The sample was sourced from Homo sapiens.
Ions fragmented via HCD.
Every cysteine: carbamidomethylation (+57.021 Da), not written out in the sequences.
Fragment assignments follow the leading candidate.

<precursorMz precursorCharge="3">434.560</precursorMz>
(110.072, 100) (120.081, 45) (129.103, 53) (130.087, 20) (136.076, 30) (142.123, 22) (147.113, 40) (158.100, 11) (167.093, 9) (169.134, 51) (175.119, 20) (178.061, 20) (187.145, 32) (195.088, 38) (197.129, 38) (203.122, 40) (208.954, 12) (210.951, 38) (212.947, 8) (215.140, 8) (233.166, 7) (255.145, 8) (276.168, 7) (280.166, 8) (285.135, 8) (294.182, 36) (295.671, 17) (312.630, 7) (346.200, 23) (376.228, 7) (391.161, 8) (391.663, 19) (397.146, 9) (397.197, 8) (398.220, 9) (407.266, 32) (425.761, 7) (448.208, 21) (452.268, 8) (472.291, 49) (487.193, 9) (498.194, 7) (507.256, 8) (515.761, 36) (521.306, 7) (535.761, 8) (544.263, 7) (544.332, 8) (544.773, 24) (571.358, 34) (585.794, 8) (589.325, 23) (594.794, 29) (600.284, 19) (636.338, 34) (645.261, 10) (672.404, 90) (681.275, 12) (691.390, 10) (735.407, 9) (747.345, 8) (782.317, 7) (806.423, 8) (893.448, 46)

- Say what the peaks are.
  110.072: immonium H | 120.081: immonium F | 129.103: y1-H2O+ | 130.087: y1-NH3+ | 147.113: y1+ | 167.093: int(GH-CO) | 187.145: a2+ | 195.088: int(GH) | 197.129: b2-H2O+ | 215.140: b2+ | 285.135: int(FH) | 294.182: y2+ | 346.200: y5++ | 397.146: int(GHSD) | 398.220: int(FHL) | 407.266: y3+ | 448.208: b8++ | 487.193: int(HSDF) | 515.761: y8++ | 535.761: y9-NH3++ | 544.263: y9++ | 544.332: y4+ | 585.794: y10-H2O++ | 594.794: y10++ | 691.390: y5+ | 806.423: y6+ | 893.448: y7+

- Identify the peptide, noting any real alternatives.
  LTGHSDFHLFK (99%)